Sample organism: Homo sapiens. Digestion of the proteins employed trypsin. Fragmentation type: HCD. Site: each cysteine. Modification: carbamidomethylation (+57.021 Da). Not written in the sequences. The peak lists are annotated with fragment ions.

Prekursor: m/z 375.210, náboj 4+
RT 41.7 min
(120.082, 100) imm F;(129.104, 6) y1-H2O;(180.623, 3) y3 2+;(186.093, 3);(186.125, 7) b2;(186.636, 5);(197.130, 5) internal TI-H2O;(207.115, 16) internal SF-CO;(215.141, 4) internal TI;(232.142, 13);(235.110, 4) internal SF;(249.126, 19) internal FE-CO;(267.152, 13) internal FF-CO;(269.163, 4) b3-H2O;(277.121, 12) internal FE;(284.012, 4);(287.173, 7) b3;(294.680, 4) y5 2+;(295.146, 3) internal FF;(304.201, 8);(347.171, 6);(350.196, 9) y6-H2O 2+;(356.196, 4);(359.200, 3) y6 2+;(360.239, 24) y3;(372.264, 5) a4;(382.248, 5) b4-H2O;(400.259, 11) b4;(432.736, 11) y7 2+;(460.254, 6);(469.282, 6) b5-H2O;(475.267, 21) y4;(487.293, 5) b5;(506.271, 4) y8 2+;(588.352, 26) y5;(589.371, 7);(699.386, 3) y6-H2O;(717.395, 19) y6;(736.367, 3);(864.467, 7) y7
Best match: KGTISFFEIDGRK, 99%
Monoisotopic mass: 1496.7987 Da
Explained intensity: 86%
Bond coverage: 9 of 12
Taxon: Homo sapiens
Precursor neutral mass: 1496.811 Da
Order taken from the database: K1-G2, G11-K13